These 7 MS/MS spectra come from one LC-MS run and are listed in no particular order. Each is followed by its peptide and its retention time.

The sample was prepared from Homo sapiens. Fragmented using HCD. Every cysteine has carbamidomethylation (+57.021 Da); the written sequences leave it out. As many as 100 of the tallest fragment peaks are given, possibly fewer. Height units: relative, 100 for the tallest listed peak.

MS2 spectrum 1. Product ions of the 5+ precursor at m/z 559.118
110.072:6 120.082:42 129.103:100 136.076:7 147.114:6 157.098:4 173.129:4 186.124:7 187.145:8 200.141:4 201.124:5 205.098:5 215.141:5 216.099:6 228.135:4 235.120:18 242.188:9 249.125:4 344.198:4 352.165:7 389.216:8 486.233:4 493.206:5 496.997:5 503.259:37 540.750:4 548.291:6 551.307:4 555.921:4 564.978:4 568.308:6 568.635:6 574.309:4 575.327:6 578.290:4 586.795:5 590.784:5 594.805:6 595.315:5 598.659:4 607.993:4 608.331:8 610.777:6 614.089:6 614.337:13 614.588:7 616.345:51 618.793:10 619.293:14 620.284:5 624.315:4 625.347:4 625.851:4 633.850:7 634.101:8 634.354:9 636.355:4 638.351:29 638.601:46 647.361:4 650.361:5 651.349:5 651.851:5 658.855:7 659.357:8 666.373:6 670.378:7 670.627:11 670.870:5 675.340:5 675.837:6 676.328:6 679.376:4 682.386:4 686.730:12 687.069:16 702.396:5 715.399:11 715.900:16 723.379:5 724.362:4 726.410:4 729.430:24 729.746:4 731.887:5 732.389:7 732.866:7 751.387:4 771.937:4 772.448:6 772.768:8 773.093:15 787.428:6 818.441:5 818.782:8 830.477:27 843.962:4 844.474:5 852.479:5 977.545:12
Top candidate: LKPHEEPLRSEILSGKFTILNVRD (prob. 0.99)
Fragment ions: y5 at 616.35 | immonium F at 120.08 | y4 at 503.26 | y7 at 830.48 | y6 at 729.43 | y18^3 iso1 at 687.07 | b12^2 iso1 at 715.90 | y8 at 977.55 | y18^3 at 686.73 | b12^2 at 715.40 | b2 at 242.19 | b11^2 iso1 at 659.36 | y21^3 iso1 at 818.78 | y3 at 389.22 | b11^2 at 658.86 | immonium H at 110.07 | y21^3 at 818.44 | PHEE internal at 493.21 | y11^2 iso1 at 625.85 | b15^2 at 843.96 | y11^2 at 625.35 | b13^2 at 771.94 | y19^3 at 729.75 | y4-17 at 486.23
RT: 50.2 min

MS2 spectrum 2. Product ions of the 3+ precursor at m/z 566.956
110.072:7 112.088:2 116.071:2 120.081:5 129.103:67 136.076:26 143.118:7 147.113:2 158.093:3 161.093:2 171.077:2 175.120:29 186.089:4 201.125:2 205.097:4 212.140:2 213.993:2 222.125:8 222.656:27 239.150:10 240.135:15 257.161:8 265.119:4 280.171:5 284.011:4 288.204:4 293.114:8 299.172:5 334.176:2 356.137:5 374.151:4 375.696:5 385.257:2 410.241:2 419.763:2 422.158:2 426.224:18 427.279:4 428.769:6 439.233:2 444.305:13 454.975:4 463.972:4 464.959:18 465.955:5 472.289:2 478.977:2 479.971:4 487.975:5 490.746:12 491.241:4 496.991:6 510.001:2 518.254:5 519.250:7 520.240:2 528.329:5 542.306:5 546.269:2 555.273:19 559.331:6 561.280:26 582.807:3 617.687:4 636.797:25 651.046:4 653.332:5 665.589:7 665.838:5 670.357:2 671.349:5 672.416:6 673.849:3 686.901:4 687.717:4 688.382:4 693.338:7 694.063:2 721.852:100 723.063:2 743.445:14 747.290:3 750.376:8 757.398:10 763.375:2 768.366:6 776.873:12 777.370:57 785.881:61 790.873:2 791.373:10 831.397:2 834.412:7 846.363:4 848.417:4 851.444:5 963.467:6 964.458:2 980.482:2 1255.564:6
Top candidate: KQGIYEEYEDIRR (prob. 0.99)
Fragment ions: y11^2 at 721.85 | y12^2 at 785.88 | y12-17^2 at 777.37 | y1 at 175.12 | y3^2 at 222.66 | immonium Y at 136.08 | parent-17^3 at 561.28 | y9^2 at 636.80 | y8^2 at 555.27 | y6^2 at 426.22 | b2-17 at 240.14 | y3 at 444.31 | y12-18^2 at 776.87 | y7^2 at 490.75 | b2-18 at 239.15 | YE internal at 293.11 | b2 at 257.16 | y10^2 at 693.34 | y6-17 at 834.41 | y7-17 at 963.47 | y4 at 559.33 | b10 at 1255.56 | y6 at 851.44 | QGI internal at 299.17 | y5-17 at 671.35 | y4-17 at 542.31 | y4^2 at 280.17 | b7 at 848.42 | QG internal at 186.09 | y3-17 at 427.28 | y5 at 688.38 | YE-28 internal at 265.12 | y1-17 at 158.09 | immonium R-17 at 112.09 | YEE internal at 422.16 | b7-17 at 831.40 | y7 at 980.48 | GIY internal at 334.18 | b4-17 at 410.24
RT: 35.2 min

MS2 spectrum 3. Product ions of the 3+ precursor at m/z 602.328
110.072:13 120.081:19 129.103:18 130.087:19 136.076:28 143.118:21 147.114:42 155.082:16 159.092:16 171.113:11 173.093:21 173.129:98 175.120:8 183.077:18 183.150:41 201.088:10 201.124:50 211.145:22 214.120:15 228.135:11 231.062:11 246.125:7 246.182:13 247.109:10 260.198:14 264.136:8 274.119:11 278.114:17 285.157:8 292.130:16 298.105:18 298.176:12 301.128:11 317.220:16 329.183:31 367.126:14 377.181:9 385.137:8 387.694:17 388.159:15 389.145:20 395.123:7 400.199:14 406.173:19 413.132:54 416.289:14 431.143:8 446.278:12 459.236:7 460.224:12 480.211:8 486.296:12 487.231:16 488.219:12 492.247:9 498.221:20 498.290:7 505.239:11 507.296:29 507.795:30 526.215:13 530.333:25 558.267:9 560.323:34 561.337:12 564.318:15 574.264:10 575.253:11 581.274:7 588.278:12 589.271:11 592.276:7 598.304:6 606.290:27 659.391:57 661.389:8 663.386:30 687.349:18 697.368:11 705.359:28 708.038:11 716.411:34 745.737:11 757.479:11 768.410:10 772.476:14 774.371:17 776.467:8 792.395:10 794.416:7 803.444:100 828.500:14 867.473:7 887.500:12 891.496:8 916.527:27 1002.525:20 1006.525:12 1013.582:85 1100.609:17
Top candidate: TVQYNVSPLSWNVAVK (prob. 0.99)
Fragment ions: y7 at 803.44 | a2 at 173.13 | y9 at 1013.58 | b2 at 201.12 | y1 at 147.11 | PL-28 internal at 183.15 | y6 at 716.41 | b3 at 329.18 | y9^2 iso1 at 507.80 | y9^2 at 507.30 | b6 at 705.36 | immonium Y at 136.08 | y8 at 916.53 | b5 at 606.29 | y5 at 530.33 | PL internal at 211.15 | VA-28 internal at 143.12 | b9 at 1002.53 | y1-17 at 130.09 | QYN internal at 406.17 | y1-18 at 129.10 | b6-18 at 687.35 | YN internal at 278.11 | y10 at 1100.61 | y3 at 317.22 | immonium W at 159.09 | SWNV internal at 487.23 | QY internal at 292.13 | NV internal at 214.12 | y4 at 416.29 | WNV internal at 400.20 | y2 at 246.18 | SPL internal at 298.18 | b5-18 at 588.28 | SW internal at 274.12 | VQ internal at 228.14 | PLSWNV internal at 697.37 | VA internal at 171.11 | WN internal at 301.13 | VQYN internal at 505.24 | b7 at 792.40 | YNV internal at 377.18 | b4 at 492.25 | QY-28 internal at 264.14 | NVA internal at 285.16 | y9-18^2 at 498.29 | SW-28 internal at 246.13 | y14-17^2 at 794.42 | PLSWN internal at 598.30
RT: 51.6 min

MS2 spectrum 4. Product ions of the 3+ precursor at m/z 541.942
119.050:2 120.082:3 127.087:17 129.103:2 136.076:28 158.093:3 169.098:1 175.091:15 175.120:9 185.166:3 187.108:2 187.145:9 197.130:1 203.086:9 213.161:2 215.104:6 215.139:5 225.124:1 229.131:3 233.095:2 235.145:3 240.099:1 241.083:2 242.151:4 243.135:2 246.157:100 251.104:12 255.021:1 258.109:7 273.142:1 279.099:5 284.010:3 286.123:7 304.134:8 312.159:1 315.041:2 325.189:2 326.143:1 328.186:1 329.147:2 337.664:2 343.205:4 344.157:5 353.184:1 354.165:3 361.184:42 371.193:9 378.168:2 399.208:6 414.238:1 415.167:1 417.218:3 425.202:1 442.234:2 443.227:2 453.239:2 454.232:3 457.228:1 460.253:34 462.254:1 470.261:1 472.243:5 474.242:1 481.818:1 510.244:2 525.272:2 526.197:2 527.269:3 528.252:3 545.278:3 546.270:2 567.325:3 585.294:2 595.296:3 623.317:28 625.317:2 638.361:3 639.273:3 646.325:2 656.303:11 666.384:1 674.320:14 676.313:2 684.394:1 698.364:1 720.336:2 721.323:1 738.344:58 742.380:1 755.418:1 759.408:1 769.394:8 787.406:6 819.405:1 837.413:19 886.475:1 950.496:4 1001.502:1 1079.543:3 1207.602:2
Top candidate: AMTIQELVDYVN(+0.98)AR (prob. 0.99)
Fragment ions: y2 at 246.16 | y6 at 738.34 | y3 at 361.18 | y4 at 460.25 | y5 at 623.32 | immonium Y at 136.08 | y7 at 837.41 | a2 at 175.09 | b6 at 674.32 | DY-28 internal at 251.10 | b6-18 at 656.30 | y1 at 175.12 | b2 at 203.09 | IQE internal at 371.19 | TI-28 internal at 187.15 | b3 at 304.13 | b7-18 at 769.39 | QE internal at 258.11 | b3-18 at 286.12 | b4-18 at 399.21 | VD internal at 215.10 | b7 at 787.41 | DY internal at 279.10 | TI internal at 215.14 | y3-17 at 344.16 | TIQE internal at 472.24 | IQ internal at 242.15 | y8 at 950.50 | b4 at 417.22 | y9 at 1079.54 | b5-17 at 528.25 | b5 at 545.28 | LV-28 internal at 185.17 | y2-17 at 229.13 | y10-18^2 at 595.30 | y1-17 at 158.09 | b5-18 at 527.27 | y6-18 at 720.34 | VDY internal at 378.17 | LV internal at 213.16 | MT internal at 233.10 | y10 at 1207.60 | EL internal at 243.14 | a6 at 646.33 | y4-17 at 443.23 | VD-28 internal at 187.11 | TI-18 internal at 197.13 | LVD internal at 328.19 | QELV internal at 470.26 | IQE-18 internal at 353.18 | QE-18 internal at 240.10 | a7 at 759.41 | b9 at 1001.50 | EL-18 internal at 225.12 | y6-17 at 721.32 | b8 at 886.48 | ELVD internal at 457.23 | MTIQ internal at 474.24 | y7-18 at 819.41 | y5^2 at 312.16
RT: 56.2 min

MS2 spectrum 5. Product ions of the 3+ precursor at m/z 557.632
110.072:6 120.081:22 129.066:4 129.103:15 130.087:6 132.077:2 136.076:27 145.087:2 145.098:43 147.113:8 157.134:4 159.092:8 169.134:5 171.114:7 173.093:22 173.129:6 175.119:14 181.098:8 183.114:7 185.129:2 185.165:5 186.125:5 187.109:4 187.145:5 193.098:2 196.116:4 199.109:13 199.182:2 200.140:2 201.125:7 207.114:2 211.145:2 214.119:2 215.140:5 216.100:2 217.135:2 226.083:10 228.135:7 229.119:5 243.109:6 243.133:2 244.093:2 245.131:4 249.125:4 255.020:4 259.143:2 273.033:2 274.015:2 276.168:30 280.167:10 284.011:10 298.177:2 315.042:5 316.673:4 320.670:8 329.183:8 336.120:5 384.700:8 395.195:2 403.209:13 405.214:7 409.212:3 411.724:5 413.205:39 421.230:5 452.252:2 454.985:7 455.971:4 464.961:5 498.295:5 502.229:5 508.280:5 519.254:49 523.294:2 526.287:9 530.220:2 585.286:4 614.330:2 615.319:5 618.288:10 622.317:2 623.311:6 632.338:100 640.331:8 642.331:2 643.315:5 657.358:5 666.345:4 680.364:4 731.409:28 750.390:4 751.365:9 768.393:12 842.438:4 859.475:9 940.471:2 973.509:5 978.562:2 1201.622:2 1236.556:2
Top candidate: TAPTVDLNQVLNETR (prob. 0.99)
Fragment ions: y5 at 632.34 | y4 at 519.25 | a2 at 145.10 | PTVD internal at 413.21 | y2 at 276.17 | y6 at 731.41 | b2 at 173.09 | y1 at 175.12 | PT internal at 199.11 | NE-18 internal at 226.08 | PTV-18 internal at 280.17 | PTVDL internal at 526.29 | PT-18 internal at 181.10 | PTVDLN internal at 640.33 | TV internal at 201.13 | LN internal at 228.14 | PT-28 internal at 171.11 | TV-18 internal at 183.11 | y3 at 405.21 | NQ internal at 243.11 | TV-28 internal at 173.13 | DL internal at 229.12 | y7-18^2 at 421.23 | y4-17 at 502.23 | y8 at 973.51 | y7-17 at 842.44 | y5^2 at 316.67 | b7-18 at 680.36 | b6 at 585.29 | LN-28 internal at 200.14 | b9 at 940.47 | y2-17 at 259.14 | y10 at 1201.62 | y11-17^2 at 642.33 | NE internal at 244.09 | b5-18 at 452.25 | y5-18 at 614.33 | PTV internal at 298.18 | NE-28 internal at 216.10
RT: 48.2 min

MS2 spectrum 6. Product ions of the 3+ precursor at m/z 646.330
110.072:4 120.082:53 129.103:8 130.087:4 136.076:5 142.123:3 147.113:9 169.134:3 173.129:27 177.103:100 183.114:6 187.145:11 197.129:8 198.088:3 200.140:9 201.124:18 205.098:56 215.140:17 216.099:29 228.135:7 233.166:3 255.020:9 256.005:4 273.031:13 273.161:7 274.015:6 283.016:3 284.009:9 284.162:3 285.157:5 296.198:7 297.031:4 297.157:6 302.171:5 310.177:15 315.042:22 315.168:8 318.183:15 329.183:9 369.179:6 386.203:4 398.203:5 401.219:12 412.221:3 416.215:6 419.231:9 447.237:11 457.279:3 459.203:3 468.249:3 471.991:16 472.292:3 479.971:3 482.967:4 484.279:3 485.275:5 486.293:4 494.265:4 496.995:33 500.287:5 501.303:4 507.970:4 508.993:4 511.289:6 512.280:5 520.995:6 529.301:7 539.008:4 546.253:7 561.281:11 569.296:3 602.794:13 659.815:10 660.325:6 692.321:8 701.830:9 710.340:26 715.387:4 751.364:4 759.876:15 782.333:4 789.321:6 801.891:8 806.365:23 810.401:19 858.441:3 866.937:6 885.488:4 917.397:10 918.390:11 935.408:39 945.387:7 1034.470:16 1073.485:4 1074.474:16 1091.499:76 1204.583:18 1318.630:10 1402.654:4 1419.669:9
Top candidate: GFLTVTNLGVENMNHYK (prob. 0.99)
Fragment ions: a2 at 177.10 | y9 at 1091.50 | b2 at 205.10 | immonium F at 120.08 | y7 at 935.41 | TN internal at 216.10 | TV-28 internal at 173.13 | y12^2 at 710.34 | y6 at 806.37 | y14^2 at 810.40 | TV internal at 201.12 | y10 at 1204.58 | LT internal at 215.14 | y8 at 1034.47 | y9-17 at 1074.47 | y2 at 310.18 | y13^2 at 759.88 | b3 at 318.18 | y10^2 at 602.79 | b4-18 at 401.22 | LT-28 internal at 187.15 | y4 at 561.28 | y3 at 447.24 | y11^2 at 659.82 | y11 at 1318.63 | y7-18 at 917.40 | y12 at 1419.67 | y12-17^2 at 701.83 | b4 at 419.23 | TNL internal at 329.18 | y1 at 147.11 | NL-28 internal at 200.14 | LT-18 internal at 197.13 | y1-18 at 129.10 | y5 at 692.32 | VTN internal at 315.17 | y14-17^2 at 801.89 | y9^2 at 546.25 | NL internal at 228.14 | VTN-18 internal at 297.16 | TVTN internal at 416.22 | y15^2 at 866.94 | TV-18 internal at 183.11 | immonium Y at 136.08 | b5-18 at 500.29 | TVT internal at 302.17 | NLG internal at 285.16 | TNLG internal at 386.20 | y9-18 at 1073.49 | y13-17^2 at 751.36 | b9-18 at 885.49 | immonium H at 110.07 | y1-17 at 130.09 | b7-18 at 715.39 | y12-17 at 1402.65 | y7-18^2 at 459.20 | TN-18 internal at 198.09 | TVT-18 internal at 284.16
RT: 49.5 min

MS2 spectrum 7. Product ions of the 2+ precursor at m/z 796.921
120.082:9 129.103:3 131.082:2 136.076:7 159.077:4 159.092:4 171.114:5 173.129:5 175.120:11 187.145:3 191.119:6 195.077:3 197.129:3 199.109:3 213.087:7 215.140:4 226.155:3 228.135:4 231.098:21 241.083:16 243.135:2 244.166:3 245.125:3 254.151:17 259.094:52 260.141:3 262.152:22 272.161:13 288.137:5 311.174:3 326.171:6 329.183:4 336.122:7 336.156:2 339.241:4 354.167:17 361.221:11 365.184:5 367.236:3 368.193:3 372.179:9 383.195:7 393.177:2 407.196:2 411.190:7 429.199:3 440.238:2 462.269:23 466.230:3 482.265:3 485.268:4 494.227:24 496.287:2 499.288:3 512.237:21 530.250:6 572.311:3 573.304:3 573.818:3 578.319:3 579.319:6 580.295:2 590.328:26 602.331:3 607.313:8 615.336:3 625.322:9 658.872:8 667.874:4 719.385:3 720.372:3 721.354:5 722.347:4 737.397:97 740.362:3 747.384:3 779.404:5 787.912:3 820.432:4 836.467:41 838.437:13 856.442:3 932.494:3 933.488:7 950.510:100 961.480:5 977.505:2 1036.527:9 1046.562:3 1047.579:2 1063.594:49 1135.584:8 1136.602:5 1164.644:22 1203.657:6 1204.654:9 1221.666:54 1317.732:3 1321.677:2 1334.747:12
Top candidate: EELGTLNVFQTVSR (prob. 0.99)
Fragment ions: y8 at 950.51 | y6 at 737.40 | y11 at 1221.67 | b2 at 259.09 | y9 at 1063.59 | y7 at 836.47 | y5 at 590.33 | y4 at 462.27 | y10 at 1164.64 | y2 at 262.15 | a2 at 231.10 | b5-18 at 512.24 | b3-18 at 354.17 | LGT-18 internal at 254.15 | b2-18 at 241.08 | b8-18 at 838.44 | LGT internal at 272.16 | y12 at 1334.75 | y3 at 361.22 | y1 at 175.12 | b3 at 372.18 | b6-18 at 625.32 | immonium F at 120.08 | y11-18 iso1 at 1204.65 | y12-18^2 at 658.87 | b4-18 at 411.19 | y8-17 at 933.49 | y11-18 at 1203.66 | b5 at 530.25 | LG internal at 171.11 | LN internal at 228.14 | y12^2 at 667.87 | TL internal at 215.14 | TLN internal at 329.18 | GT internal at 159.08 | b8 at 856.44 | y9-17 at 1046.56 | TL-28 internal at 187.15 | b4 at 429.20 | TLN-18 internal at 311.17 | TL-18 internal at 197.13 | y6-18 at 719.39 | y11-18^2 at 602.33 | parent-18^2 at 787.91 | y2-17 at 245.13 | y10-18^2 at 573.82 | y8-18 at 932.49 | y5-17 at 573.30 | y6-17 at 720.37 | y12-17 at 1317.73 | EL internal at 243.14 | GT-28 internal at 131.08
RT: 51.3 min